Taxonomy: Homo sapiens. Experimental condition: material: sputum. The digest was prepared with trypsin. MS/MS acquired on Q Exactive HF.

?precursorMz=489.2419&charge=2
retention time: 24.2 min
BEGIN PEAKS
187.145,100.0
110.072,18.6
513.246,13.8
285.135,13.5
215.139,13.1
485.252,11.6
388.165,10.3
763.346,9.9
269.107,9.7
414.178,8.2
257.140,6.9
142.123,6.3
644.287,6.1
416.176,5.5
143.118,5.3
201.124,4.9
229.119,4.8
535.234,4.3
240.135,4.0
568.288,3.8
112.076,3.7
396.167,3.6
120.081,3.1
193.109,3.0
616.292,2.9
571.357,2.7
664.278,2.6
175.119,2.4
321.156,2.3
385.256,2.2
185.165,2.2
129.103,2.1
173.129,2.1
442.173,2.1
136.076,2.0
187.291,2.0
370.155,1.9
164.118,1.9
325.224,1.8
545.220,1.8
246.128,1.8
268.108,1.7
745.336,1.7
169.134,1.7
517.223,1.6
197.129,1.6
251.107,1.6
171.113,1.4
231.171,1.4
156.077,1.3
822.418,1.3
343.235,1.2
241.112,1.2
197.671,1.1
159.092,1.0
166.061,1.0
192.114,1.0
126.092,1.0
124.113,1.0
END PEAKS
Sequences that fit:
  TIVEFHMT | confident, 99%
Modifications: none
Formula: C44H68N10O13S
Calculated monoisotopic mass: 976.4688 Da
Precursor error: +0.5 ppm
Explained intensity: 73%
Backbone bonds with an ion: 5 of 7
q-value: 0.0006
Protein's organism: Homo sapiens
Observed mass: 976.469 Da
Peak annotations: y2 (251.107) | y3 (388.165) | y4 (535.234) | y5 (664.278) | y6 (763.346) | b2 (215.139) | y3-H2O (370.155) | y4-H2O (517.223) | y6-H2O (745.336) | b2-H2O (197.129) | a2 (187.145) | internal VE-CO (201.124) | internal VE (229.119) | internal HM-CO (241.112) | internal FH-CO (257.140) | internal HM (269.107) | internal FH (285.135) | internal EFH-H2O (396.167) | internal EFH (414.178) | internal FHM (416.176) | internal VEFH (513.246) | internal EFHM (545.220) | imm(H) (110.072) | imm(F) (120.081)